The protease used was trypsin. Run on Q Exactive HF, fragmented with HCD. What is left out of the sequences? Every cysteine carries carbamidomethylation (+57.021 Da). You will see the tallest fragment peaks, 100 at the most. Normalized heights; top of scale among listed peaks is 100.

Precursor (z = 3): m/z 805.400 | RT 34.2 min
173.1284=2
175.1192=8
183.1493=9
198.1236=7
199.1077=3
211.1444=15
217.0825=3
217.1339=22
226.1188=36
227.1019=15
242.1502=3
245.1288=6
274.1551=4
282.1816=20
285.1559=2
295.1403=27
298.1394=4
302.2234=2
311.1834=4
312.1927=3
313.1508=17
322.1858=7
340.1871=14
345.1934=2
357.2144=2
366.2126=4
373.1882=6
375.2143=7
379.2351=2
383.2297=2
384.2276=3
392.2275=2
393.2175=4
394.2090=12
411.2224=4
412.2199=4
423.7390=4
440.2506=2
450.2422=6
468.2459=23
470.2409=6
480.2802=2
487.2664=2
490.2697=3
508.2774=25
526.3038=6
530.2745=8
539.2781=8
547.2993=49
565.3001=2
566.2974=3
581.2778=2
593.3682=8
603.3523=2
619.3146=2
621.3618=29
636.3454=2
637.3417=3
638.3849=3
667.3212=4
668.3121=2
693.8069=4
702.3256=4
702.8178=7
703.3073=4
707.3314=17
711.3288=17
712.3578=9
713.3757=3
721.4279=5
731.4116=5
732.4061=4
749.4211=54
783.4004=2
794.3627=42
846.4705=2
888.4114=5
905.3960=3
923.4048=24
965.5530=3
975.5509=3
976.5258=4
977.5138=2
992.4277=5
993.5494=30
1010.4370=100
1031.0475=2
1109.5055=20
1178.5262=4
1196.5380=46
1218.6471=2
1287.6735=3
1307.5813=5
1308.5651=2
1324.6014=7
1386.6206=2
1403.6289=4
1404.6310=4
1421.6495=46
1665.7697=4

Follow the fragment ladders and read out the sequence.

In neutral form, the 3+ precursor at m/z 805.400 has a mass of 2413.178 Da.

y ladder (C-terminus first), start = water + proton (19.018):
y1 175.1192: +156.1014 = R
y2 322.1858: +147.0666 = F
y ion 450.2422: +128.0564 = a gap that may be Q, or A + G (this step gives no order)
y ion 547.2993: +97.0571 = P
y ion 707.3314: +160.0321 = C(+57.02)
y ion 794.3627: +87.0313 = S
y ion 923.4048: +129.0421 = E
y ion 1010.4370: +87.0322 = S
y ion 1109.5055: +99.0685 = V
y ion 1196.5380: +87.0325 = S
y ion 1324.6014: +128.0634 = Q
y ion 1421.6495: +97.0481 = P
y ion 1665.7697: +244.1202 = a gap that may be F + P, or L/I + M (this step gives no order)
The whole peptide (MH+) lies 748.42 above the last y ion, matching a gap (residues unknown)

b series from the N-terminal end, starting value H+ (1.007):
b2 211.1444: +210.1371 = a gap that may be L/I + P (this step gives no order)
b3 282.1816: +71.0372 = A
b4 379.2351: +97.0535 = P
b5 508.2774: +129.0423 = E
b6 621.3618: +113.0844 = L/I
b7 749.4211: +128.0593 = Q
b8 846.4705: +97.0494 = P
b9 993.5494: +147.0789 = F
b11 1218.6471: +225.0977 = a gap that may be P + Q (this step gives no order)

These steps get as far as [210.1371 Da]APELQPFPQSVSESCP[128.0564 Da]FR, leaving the gaps open. Read L as L or I.

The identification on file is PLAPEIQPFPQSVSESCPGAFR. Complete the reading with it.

Gap 210.1371 -> PL (210.137)
Gap 128.0564 -> GA (128.059)
Calculated mass 2413.174 Da; observed 2413.178 Da.

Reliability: confident
Annotation: 1010.4370 y9; 749.4211 b7; 547.2993 y5; 1196.5380 y11; 1421.6495 y13; 794.3627 y7; 226.1188 int QP; 993.5494 b9; 621.3618 b6; 295.1403 int PQS-H2O; 508.2774 b5; 923.4048 y8; 468.2459 int PEIQ; 217.1339 int PF-CO; 282.1816 b3; 1109.5055 y10; 707.3314 y6; 313.1508 int PQS; 711.3288 y13++; 227.1019 int PE; 211.1444 b2; 340.1871 int PEI; 183.1493 a2; 530.2745 y5-NH3; 175.1192 y1; 593.3682 a6; 1324.6014 y12; 702.8178 y13-NH3++; 198.1236 int QP-CO; 322.1858 y2; 375.2143 y3-H2O; 450.2422 y4; 245.1288 int PF; 373.1882 int QPF; 470.2409 int QPFP; 731.4116 b7-H2O; 888.4114 y16-H2O++; 992.4277 y9-H2O; 721.4279 a7; 1307.5813 y12-NH3; 1404.6310 y13-NH3; 1403.6289 y13-H2O; 298.1394 int APE; 702.3256 y13-H2O++; 1665.7697 y15; 1178.5262 y11-H2O; 411.2224 int LAPE; 412.2199 int PQSV; 274.1551 y5++; 217.0825 int SE; 242.1502 int IQ; 965.5530 a9; 1287.6735 b12-H2O; 199.1077 int PE-CO; 905.3960 y8-H2O; 490.2697 b5-H2O; 603.3523 b6-H2O; 480.2802 a5; 846.4705 b8; 1218.6471 b11; 379.2351 b4; 565.3001 int PEIQP